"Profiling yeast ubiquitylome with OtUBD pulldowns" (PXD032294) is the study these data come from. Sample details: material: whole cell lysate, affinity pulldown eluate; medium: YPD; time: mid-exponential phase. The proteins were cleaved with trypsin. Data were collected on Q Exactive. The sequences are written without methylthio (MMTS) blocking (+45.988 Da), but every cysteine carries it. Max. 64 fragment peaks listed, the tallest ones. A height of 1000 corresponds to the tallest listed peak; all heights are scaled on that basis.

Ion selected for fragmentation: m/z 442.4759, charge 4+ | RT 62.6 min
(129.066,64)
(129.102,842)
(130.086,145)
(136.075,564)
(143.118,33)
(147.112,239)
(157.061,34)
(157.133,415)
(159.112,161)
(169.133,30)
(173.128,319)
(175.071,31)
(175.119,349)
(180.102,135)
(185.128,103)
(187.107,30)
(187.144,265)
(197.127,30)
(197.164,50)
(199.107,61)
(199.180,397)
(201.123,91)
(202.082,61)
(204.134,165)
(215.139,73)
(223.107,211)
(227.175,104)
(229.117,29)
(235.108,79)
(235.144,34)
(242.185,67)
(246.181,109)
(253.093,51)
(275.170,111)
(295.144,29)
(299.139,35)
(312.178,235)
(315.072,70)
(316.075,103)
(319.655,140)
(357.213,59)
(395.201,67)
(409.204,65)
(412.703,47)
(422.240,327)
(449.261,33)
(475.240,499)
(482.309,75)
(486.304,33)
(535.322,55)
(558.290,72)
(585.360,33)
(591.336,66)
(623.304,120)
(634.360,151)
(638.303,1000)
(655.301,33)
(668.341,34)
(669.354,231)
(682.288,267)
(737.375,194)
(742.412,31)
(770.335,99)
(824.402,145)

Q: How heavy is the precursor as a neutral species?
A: Applying (m/z − 1.00728) × 4 yields 1765.874 Da.

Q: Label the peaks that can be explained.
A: 136.075 = imm Y; 157.133 = a2; 175.119 = y1; 185.128 = b2; 312.178 = y2; 319.655 = y4^2; 357.213 = internal KLD; 412.703 = y6^2; 475.240 = y3; 638.303 = y4; 737.375 = y5; 742.412 = b7; 824.402 = y6

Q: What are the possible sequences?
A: ALKLDSNNSSVYYHR [firm]

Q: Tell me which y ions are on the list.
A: y1, y2, y3, y4, y5 and y6.